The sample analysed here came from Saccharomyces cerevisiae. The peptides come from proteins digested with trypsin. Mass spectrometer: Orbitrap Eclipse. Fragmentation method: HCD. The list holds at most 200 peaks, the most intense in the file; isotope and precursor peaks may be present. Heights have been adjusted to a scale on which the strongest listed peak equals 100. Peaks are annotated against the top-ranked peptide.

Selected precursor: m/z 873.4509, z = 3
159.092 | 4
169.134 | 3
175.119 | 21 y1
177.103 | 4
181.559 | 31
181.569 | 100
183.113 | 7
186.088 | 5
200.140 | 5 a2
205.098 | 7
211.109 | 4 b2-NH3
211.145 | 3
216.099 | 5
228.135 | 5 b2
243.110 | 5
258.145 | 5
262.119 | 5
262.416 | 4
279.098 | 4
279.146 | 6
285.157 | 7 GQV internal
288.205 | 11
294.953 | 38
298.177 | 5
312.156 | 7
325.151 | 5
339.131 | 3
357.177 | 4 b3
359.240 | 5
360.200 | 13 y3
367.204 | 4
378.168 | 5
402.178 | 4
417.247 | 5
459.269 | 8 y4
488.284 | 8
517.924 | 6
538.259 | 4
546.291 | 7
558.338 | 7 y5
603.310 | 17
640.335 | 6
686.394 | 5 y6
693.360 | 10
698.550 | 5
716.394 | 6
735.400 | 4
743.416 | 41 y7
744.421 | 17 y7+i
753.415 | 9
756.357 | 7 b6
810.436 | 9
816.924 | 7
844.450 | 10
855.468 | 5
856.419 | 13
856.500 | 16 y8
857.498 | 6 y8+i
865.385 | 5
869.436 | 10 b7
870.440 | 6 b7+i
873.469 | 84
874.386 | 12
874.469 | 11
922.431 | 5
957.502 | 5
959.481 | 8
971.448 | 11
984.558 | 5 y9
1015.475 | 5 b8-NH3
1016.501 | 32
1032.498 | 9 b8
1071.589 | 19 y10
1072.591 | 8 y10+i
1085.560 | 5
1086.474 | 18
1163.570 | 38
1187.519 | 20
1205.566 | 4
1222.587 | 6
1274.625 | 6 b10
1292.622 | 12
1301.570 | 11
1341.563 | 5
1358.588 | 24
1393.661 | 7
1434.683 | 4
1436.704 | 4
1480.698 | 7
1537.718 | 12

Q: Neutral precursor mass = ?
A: Mass (neutral) 2617.331 Da, computed as (m/z − 1.00728) × 3.

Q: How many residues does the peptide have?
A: Length: 22 residues.

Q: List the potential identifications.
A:
#1 INENK(ac)DLYLEC(cam)ISQLGQVVGQR 99%

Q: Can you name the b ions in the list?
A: b2, b3, b6, b7, b8 and b10.